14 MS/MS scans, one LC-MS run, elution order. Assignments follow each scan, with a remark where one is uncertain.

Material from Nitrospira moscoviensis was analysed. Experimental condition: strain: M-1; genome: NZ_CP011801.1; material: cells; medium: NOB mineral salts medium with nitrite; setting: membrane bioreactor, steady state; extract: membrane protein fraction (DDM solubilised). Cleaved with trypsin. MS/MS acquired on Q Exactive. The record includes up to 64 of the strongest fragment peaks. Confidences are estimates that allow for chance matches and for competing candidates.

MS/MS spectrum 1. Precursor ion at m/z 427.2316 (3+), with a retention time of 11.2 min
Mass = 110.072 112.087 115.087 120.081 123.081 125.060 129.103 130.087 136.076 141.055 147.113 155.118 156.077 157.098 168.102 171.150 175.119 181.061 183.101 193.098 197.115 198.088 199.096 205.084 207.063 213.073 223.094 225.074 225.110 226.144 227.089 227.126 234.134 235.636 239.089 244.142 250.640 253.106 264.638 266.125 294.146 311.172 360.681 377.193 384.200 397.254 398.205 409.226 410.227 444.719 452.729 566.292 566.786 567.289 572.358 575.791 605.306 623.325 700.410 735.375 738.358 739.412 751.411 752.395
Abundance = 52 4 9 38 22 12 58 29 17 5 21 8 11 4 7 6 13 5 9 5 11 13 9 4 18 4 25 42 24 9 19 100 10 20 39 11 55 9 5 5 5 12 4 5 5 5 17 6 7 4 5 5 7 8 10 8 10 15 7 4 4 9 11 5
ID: SRFHGYRIDK via the M+1 peak
Est. probability: 45%
Could also be: something unlisted (55%)
Assigned peaks:
immonium H	110.072
immonium R-NH3	112.087
immonium F	120.081
y1-H2O	129.103
y1-NH3	130.087
immonium Y	136.076
y1	147.113
b2	244.142
b4 2+	264.638
int(GYR)	377.193
b7 2+	452.729
b9 2+	566.786
b9 2+ isotope	567.289
y6	751.411

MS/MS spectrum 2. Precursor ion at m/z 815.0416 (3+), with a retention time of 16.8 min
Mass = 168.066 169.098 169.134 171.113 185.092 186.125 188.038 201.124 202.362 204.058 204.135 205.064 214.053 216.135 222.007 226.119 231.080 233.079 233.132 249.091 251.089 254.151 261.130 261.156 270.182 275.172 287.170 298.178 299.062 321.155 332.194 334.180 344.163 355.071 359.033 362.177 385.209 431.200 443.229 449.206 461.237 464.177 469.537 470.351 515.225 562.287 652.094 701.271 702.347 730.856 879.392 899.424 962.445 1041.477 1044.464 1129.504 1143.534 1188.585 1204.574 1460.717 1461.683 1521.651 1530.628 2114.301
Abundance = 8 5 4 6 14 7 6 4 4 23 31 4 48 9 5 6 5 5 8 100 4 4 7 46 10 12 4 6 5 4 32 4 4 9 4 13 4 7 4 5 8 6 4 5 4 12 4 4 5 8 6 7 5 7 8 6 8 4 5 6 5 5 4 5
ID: TM[Oxidation]ISAGGYADTRPVESNDTEAGK[Carbamidomethyl]
Est. probability: 35%
Could also be: something unlisted (65%)
Assigned peaks:
b2-CH4SO	185.092
y1-H2O	186.125
int(IS)	201.124
y1	204.135
b2-H2O	231.080
int(M[Oxidation]I-CO)	233.132
b2	249.091
int(M[Oxidation]I)	261.130
y2	261.156
b3-CH4SO	298.178
y3	332.194
a3	334.180
b3-H2O	344.163
b3	362.177
b4-CH4SO	385.209
b4-H2O	431.200
y4-H2O	443.229
b4	449.206
y4	461.237
y5	562.287
y13 2+	730.856
y18 2+	962.445
y20 2+	1041.477
y13	1460.717

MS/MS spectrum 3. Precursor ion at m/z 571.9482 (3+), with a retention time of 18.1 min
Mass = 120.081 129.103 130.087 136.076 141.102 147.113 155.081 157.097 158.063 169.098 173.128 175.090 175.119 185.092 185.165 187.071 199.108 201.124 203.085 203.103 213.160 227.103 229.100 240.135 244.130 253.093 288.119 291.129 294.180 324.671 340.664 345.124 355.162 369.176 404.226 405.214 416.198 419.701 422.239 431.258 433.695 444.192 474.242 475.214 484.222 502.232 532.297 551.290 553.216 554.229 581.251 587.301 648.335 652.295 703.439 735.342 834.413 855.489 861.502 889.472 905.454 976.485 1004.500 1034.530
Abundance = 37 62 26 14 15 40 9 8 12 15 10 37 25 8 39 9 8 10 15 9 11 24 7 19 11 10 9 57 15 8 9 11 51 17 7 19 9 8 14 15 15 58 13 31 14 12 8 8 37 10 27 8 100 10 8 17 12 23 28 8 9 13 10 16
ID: M[Oxidation]NT[Dehydrated]VHVGETVPEQFK
Est. probability: 85%
Could also be: something unlisted (15%)
Calculated mass: 1712.8192 Da; Mass error: +2.1 ppm; Cleavages seen: 12 of 14; From protein: Bacterioferritin (bfrB, A0A0K2G8K8); Stretches of unproven order: M1-T3
Assigned peaks:
immonium F	120.081
y1-H2O	129.103
y1-NH3	130.087
y1	147.113
int(VG)	157.097
int(TV-CO)	173.128
int(GE)	187.071
int(PE-CO)	199.108
int(TV)	201.124
int(PE)	227.103
int(GET)	288.119
b5 2+	291.129
y2	294.180
y5 2+	324.671
b6 2+	340.664
b3	345.124
int(PEQ)	355.162
b7 2+	369.176
y3-NH3	405.214
a4	416.198
y3	422.239
b8 2+	433.695
b4	444.192
b9-H2O 2+	475.214
b9 2+	484.222
int(PEQF)	502.232
y4	551.290
b5	581.251
y5	648.335
y9	1034.530

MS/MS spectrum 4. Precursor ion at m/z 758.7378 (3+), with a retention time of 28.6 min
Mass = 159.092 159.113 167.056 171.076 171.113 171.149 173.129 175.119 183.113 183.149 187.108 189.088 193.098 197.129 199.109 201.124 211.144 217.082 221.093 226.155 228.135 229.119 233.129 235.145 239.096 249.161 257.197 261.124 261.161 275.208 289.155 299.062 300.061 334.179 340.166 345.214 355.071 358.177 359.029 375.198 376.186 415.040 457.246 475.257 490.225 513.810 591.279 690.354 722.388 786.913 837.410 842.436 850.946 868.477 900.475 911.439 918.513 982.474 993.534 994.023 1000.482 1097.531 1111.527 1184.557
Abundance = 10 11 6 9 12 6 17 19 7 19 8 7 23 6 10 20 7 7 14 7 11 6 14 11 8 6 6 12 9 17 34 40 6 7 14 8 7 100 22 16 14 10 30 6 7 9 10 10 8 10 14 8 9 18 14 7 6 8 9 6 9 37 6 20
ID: [Formyl]-FLSVVQEGRPNLQM[Oxidation]DQIKK
Est. probability: 35%
Could also be: something unlisted (65%)
Assigned peaks:
y2-H2O	257.197
a2	261.161
y2	275.208
b2	289.155
b3-H2O	358.177
b3	376.186
b4-H2O	457.246
b4	475.257
y12 2+	722.388
y13 2+	786.913
y14-NH3 2+	842.436
y14 2+	850.946
y15-CH4SO 2+	868.477
y15 2+	900.475
y17 2+	993.534

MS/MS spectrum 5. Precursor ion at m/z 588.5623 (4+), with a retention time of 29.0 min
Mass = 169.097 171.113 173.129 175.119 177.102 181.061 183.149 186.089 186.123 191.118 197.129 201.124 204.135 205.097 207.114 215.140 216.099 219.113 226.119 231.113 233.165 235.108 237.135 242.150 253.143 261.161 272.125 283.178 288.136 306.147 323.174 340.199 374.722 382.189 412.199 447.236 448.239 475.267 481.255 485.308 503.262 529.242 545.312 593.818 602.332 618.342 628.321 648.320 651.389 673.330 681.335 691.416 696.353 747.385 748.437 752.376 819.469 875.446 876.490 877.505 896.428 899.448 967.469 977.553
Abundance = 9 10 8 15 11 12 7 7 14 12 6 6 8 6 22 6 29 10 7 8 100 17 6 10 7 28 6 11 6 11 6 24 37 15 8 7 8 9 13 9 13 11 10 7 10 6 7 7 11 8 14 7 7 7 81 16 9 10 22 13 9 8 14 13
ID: FLSQPFHVAEAFTGAPGK[Carbamidomethyl]YVK
Est. probability: 20%
Could also be: FLSQPFHVAEAFTGAPGKYVK[Carbamidomethyl] (15%); something unlisted (65%)
Assigned peaks, assuming the first:
int(GAP)	226.119
a2	233.165
b2	261.161
int(AEA)	272.125
int(FTG-H2O)	288.136
int(FTG)	306.147
int(PGK[Carbamidomethyl])	340.199
y6 2+	374.722
int(PFH)	382.189
int(PFHV)	481.255
int(PGK[Carbamidomethyl]Y)	503.262
int(PGK[Carbamidomethyl]YV)	602.332
b18 3+	648.320
y5	651.389
int(PFHVAE)	681.335
y6	748.437
y7	819.469
y8	876.490
y9	977.553

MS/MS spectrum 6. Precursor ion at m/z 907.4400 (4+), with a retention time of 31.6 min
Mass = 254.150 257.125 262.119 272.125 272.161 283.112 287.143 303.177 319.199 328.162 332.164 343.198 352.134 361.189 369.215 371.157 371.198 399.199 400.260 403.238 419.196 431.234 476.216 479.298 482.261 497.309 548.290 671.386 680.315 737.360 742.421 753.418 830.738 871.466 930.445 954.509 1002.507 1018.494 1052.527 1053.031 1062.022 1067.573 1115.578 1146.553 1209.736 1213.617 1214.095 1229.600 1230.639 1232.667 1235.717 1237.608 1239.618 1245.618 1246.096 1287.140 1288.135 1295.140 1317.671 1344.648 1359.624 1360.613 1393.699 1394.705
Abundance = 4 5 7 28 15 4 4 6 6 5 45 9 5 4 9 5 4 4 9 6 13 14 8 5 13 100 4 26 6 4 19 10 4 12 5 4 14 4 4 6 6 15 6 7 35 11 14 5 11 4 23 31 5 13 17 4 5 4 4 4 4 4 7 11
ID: SMLVM[Oxidation]GFGVDVPTGDTNERDSTGKIMEAPTQLGR via the M+1 peak
Est. probability: 90%
Calculated mass: 3624.7222 Da; Cleavages seen: 10 of 33; From protein: Transporter (NITMOv2_1616, A0A0K2GAS0); Stretches of unproven order: S1-L3, M5-V9, P12-D15, T16-I25, P29-R34
Assigned peaks:
int(GFG)	262.119
int(GVD)	272.125
b3	332.164
int(TQL)	343.198
int(M[Oxidation]GF)	352.134
int(GFGV)	361.189
int(PTGD)	371.157
int(TGKI)	400.260
a4	403.238
int(FGVD)	419.196
b4	431.234
y6	671.386
y7	742.421
y8	871.466
y9	1002.507
y19 2+	1052.527
y19 2+ isotope	1053.031
y23 2+	1237.608
y24 2+	1287.140
y25 2+	1344.648

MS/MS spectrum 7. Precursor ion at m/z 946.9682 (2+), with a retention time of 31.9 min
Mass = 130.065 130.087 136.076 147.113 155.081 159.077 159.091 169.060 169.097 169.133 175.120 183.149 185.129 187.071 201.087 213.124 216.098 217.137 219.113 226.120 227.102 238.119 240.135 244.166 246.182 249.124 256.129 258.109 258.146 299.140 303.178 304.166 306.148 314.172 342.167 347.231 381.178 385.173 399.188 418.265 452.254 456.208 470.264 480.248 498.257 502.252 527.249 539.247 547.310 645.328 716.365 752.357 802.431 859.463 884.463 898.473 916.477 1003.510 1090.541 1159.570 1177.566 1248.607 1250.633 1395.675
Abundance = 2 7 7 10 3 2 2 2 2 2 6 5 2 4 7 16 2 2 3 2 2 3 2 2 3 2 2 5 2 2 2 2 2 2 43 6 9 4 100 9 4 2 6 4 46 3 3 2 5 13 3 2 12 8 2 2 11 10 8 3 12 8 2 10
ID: [Formyl]-LAEGVFASSSGGPGTEATVK
Est. probability: 90%
Calculated mass: 1891.9163 Da; Mass error: +2.9 ppm; Cleavages seen: 16 of 19; From protein: Putative Vitamin B12 transporter BtuB (NITMOv2_1830, A0A0K2GBC1); Stretches of unproven order: L1-A2, P13-T15
Assigned peaks:
y1-NH3	130.087
y1	147.113
int(GP)	155.081
int(AS)	159.077
int(EG-H2O)	169.060
a2	185.129
int(EG)	187.071
int(AE)	201.087
b2	213.124
int(FA)	219.113
int(PGT-H2O)	238.119
y2	246.182
int(PGT)	256.129
int(AEG)	258.109
int(GVF)	304.166
int(FAS)	306.148
a3	314.172
b3	342.167
y3	347.231
b4-H2O	381.178
int(PGTE)	385.173
b4	399.188
y4	418.265
int(PGTEA)	456.208
a5	470.264
b5-H2O	480.248
b5	498.257
y11 2+	502.252
y5	547.310
b6	645.328
b7	716.365
y8	802.431
y9	859.463
y10-H2O	898.473
y10	916.477
y11	1003.510
y12	1090.541
y13-H2O	1159.570
y13	1177.566
y14	1248.607
y15	1395.675

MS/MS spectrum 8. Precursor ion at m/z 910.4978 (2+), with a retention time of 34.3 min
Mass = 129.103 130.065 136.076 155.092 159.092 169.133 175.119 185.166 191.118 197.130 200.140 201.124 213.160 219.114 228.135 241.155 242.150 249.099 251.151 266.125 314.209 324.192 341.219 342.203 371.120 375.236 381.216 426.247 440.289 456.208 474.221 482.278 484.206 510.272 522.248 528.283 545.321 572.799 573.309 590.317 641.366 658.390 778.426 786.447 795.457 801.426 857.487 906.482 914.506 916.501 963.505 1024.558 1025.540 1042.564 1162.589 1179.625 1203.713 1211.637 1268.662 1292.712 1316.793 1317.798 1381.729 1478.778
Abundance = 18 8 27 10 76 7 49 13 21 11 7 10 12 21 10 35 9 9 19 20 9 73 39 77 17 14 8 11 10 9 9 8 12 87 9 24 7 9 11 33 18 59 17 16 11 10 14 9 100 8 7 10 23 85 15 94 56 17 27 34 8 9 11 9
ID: [Formyl]-VLTWLHQGAQPSVTVR
Est. probability: 90%
Calculated mass: 1818.9741 Da; Mass error: +3.8 ppm; Cleavages seen: 11 of 15; From protein: Small ribosomal subunit protein bS16 (rpsP, A0A0K2GGK0); Stretches of unproven order: V1-L2, P11-V13, T14-V15
Assigned peaks:
immonium W	159.092
y1	175.119
int(VT)	201.124
a2	213.160
b2	241.155
int(LH)	251.151
int(HQ)	266.125
a3	314.209
b3-H2O	324.192
b3	342.203
y3	375.236
b4-H2O	510.272
b4	528.283
b10-H2O 2+	572.799
y11 2+	590.317
b5	641.366
y6	658.390
b6	778.426
y7	786.447
y8	857.487
b7	906.482
y9	914.506
b8	963.505
y10-H2O	1024.558
y10-NH3	1025.540
y10	1042.564
y11	1179.625
y12	1292.712
y13	1478.778

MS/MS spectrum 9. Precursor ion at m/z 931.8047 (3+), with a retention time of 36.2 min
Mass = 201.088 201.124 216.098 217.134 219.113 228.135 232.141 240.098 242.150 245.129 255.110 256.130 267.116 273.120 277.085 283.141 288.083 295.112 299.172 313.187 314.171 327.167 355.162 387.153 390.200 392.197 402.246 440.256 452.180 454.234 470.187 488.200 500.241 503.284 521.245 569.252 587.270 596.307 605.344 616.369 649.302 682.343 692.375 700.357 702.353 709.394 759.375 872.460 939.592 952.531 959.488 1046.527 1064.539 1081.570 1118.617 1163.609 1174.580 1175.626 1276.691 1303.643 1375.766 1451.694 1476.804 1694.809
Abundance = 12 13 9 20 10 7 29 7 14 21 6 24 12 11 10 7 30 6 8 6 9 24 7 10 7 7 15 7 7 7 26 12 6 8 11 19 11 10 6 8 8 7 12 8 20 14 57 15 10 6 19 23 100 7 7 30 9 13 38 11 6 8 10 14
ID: AELQATIGSQVPFFEQSSLGGQDNLR via the M+1 peak
Est. probability: 90%
Calculated mass: 2791.3777 Da; Cleavages seen: 10 of 25; From protein: Putative Surface antigen D15 (NITMOv2_0725, A0A0K2G862); Stretches of unproven order: A1-E2, Q4-V11, P12-E15, G21-D23, N24-R26
Assigned peaks:
b2	201.088
int(LGG)	228.135
int(GSQ-H2O)	255.110
int(GSQ)	273.120
int(LQA)	313.187
b3	314.171
int(PFF)	392.197
y3	402.246
y4-NH3	500.241
b6-H2O	596.307
int(PFFEQ)	649.302
y6	702.353
b7-H2O	709.394
y7	759.375
y8	872.460
y9	959.488
y10	1046.527
y11	1174.580
y15	1694.809

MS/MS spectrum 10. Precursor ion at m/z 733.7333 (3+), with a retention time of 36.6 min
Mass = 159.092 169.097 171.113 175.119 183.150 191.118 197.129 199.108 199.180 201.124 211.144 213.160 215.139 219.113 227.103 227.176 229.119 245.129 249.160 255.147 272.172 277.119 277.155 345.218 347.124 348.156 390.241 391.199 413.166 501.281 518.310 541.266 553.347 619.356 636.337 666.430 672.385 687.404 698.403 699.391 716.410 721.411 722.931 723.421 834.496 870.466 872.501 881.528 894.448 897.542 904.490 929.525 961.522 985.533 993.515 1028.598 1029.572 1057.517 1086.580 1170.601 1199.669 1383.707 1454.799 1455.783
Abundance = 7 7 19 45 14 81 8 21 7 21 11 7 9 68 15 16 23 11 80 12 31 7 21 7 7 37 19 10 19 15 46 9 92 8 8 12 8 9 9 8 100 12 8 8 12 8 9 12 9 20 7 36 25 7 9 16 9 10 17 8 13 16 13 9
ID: YINFTDRFLVGGVPTPFVR via the M+1 peak
Est. probability: 99%
Calculated mass: 2197.1684 Da; Cleavages seen: 12 of 18; From protein: Putative TonB-dependent receptor (NITMOv2_0554, A0A0K2G7T3); Stretches of unproven order: Y1-I2, F4-D6, R7-F8, P16-V18
Assigned peaks:
y1	175.119
a2	249.160
b2	277.155
b3	391.199
y4-NH3	501.281
y4	518.310
y5	619.356
y6-H2O	698.403
y6-NH3	699.391
y6	716.410
y13 2+	722.931
y8	872.501
y16 2+	904.490
y9	929.525
y17 2+	961.522
y10	1028.598
b8	1057.517
b9	1170.601
b12	1383.707

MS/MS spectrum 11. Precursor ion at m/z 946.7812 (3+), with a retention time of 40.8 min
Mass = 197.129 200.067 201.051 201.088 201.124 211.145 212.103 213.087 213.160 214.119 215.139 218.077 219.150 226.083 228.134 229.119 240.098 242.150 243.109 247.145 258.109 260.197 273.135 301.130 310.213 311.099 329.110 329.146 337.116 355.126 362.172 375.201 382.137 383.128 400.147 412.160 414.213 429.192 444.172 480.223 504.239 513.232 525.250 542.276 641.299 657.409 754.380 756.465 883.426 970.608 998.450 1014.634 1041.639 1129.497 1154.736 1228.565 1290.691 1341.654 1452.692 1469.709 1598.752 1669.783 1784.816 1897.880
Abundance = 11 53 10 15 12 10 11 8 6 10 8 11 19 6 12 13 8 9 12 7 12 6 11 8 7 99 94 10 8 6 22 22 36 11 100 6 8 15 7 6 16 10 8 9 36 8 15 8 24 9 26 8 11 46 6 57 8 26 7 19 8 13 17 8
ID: [Formyl]-DGQALQNWLDAEQIVMDEIHEARE
Est. probability: 85%
Could also be: something unlisted (15%)
Calculated mass: 2837.2926 Da; Mass error: +10.3 ppm; Cleavages seen: 18 of 23; From protein: DUF2934 domain-containing protein (NITMOv2_3827, A0A0K2GGZ9); Stretches of unproven order: D1-G2, N7-W8, I19-H20, A22-E24
Assigned peaks:
b2	201.051
int(AE)	201.088
int(LD-CO)	201.124
int(IV)	213.160
int(LD)	229.119
int(EQ-H2O)	240.098
int(LQ)	242.150
int(QN)	243.109
int(EQ)	258.109
int(NW-CO)	273.135
int(NW)	301.130
b3-H2O	311.099
b3	329.110
int(AEQ)	329.146
y3	375.201
b4-H2O	382.137
b4	400.147
int(NWL)	414.213
int(QNW)	429.192
int(DAEQ)	444.172
y4	504.239
b5	513.232
int(LQNW)	542.276
b6	641.299
y6	754.380
y7	883.426
y8	998.450
y9	1129.497
y10	1228.565
y11	1341.654
y12-NH3	1452.692
y12	1469.709
y13	1598.752
y14	1669.783
y15	1784.816
y16	1897.880

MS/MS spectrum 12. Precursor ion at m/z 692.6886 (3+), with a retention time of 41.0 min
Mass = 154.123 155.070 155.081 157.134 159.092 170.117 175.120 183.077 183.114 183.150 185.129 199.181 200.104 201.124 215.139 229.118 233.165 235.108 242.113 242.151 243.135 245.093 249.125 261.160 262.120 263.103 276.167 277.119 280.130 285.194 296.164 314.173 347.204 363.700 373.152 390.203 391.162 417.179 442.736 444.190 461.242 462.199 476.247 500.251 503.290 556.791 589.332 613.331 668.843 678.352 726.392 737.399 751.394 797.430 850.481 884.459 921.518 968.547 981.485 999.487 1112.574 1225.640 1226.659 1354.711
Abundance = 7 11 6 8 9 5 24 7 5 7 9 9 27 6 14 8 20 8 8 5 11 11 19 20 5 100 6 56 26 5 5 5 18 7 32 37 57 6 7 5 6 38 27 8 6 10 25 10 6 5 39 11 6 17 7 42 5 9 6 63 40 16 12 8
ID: [Formyl]-YAQALFELLDSAHIEATR
Est. probability: 85%
Could also be: something unlisted (15%)
Calculated mass: 2075.0324 Da; Mass error: +5.6 ppm; Cleavages seen: 16 of 17; From protein: ATP synthase subunit delta (atpH, A0A0K2G789); Stretches of unproven order: Y1-A2
Assigned peaks:
int(AL-CO)	157.134
y1	175.120
int(AL)	185.129
int(AQ)	200.104
int(LD-CO)	201.124
int(EL-CO)	215.139
int(LD)	229.118
int(LF-CO)	233.165
a2	235.108
int(EL)	243.135
b2-H2O	245.093
int(FE-CO)	249.125
int(LF)	261.160
b2	263.103
y2	276.167
int(FE)	277.119
int(IEA-H2O)	296.164
int(IEA)	314.173
y3	347.204
y6 2+	363.700
b3-H2O	373.152
int(LFE)	390.203
b3	391.162
y8 2+	442.736
b4-H2O	444.190
int(ALFE)	461.242
b4	462.199
y4	476.247
y9 2+	500.251
int(LFEL)	503.290
y10 2+	556.791
y5	589.332
y11 2+	613.331
y12-H2O 2+	668.843
y6	726.392
y13 2+	751.394
y7	797.430
y8	884.459
y9-H2O	981.485
y9	999.487
y10	1112.574
y12	1354.711

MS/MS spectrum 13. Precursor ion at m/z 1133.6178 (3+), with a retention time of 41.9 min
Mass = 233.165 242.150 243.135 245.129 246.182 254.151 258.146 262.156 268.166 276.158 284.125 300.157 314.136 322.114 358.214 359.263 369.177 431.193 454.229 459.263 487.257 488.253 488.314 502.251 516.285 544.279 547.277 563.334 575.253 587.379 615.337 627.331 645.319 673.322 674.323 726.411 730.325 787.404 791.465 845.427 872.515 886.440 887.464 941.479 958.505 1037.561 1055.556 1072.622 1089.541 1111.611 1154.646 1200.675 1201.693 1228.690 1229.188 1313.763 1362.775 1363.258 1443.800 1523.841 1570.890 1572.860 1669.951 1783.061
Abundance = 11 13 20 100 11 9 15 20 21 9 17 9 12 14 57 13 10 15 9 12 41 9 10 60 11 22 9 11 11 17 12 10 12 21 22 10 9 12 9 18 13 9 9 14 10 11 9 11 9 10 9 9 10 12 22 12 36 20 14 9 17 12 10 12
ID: GEPFLEPGLPESFN[Deamidated]VLVKELQSLGLDVELVK via the M+2 peak
Est. probability: 90%
Calculated mass: 3395.8116 Da; Cleavages seen: 16 of 30; From protein: DNA-directed RNA polymerase subunit beta (rpoB, A0A0K2GAJ6); Stretches of unproven order: G1-P3, P7-L9, P10-V15, K18-E19, S22-L23, G24-D26, V30-K31
Assigned peaks:
y2	246.182
int(SLG)	258.146
int(PGL)	268.166
b3	284.125
int(PES)	314.136
int(PFL)	358.214
y3	359.263
b4	431.193
int(EPFL)	487.257
y4	488.314
a5	516.285
b5	544.279
y5	587.379
b6	673.322
b6 isotope	674.323
y8	872.515
y10	1072.622
y11	1200.675
y22 2+	1229.188
y12	1313.763
y25 2+	1362.775
y14	1570.890
y15	1669.951
y16	1783.061

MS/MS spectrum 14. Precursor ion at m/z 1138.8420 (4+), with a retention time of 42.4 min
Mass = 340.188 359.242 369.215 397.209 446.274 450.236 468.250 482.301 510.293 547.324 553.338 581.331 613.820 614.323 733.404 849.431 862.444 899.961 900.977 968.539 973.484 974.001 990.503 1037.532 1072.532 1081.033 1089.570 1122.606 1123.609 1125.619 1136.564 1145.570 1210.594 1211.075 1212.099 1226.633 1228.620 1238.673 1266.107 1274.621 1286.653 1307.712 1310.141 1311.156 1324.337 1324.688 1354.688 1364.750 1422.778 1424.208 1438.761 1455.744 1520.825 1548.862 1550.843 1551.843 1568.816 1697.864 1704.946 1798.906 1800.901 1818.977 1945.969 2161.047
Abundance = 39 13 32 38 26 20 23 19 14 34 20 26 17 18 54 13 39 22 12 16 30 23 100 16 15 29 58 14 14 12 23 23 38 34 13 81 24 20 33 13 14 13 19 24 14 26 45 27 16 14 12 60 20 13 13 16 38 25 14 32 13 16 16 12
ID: AIGPEILEDLVRLEGVNLAQMQSQFTELTQHVQEWTSLAR via the M+2 peak
Est. probability: 75%
Could also be: AIGPEILEDLVRLEGVN[Deamidated]LAQMQSQFTELTQHVQEWTSLAR via the M+1 peak (20%)
From protein: Putative dCTP deaminase (NITMOv2_3786, A0A0K2GHR9)
Assigned peaks, assuming the first:
int(PEI)	340.188
y3	359.242
int(IGPE)	397.209
y4	446.274
b5-H2O	450.236
b5	468.250
y5	547.324
a6	553.338
b6	581.331
y10 2+	613.820
y10 2+ isotope	614.323
y6	733.404
y14 2+	849.431
y7	862.444
y15 2+	899.961
y16 2+	973.484
y8	990.503
y17 2+	1037.532
y9-NH3	1072.532
y18 2+	1081.033
y9	1089.570
b21-H2O 2+	1122.606
y19-NH3 2+	1136.564
y20 2+	1210.594
y10	1226.633
y21-NH3 2+	1266.107
y21 2+	1274.621
y22 2+	1310.141
y11	1354.688
y12	1455.744
b14	1548.862
y13	1568.816
y14	1697.864
b16	1704.946
y15	1798.906
b17	1818.977
y16	1945.969
y18	2161.047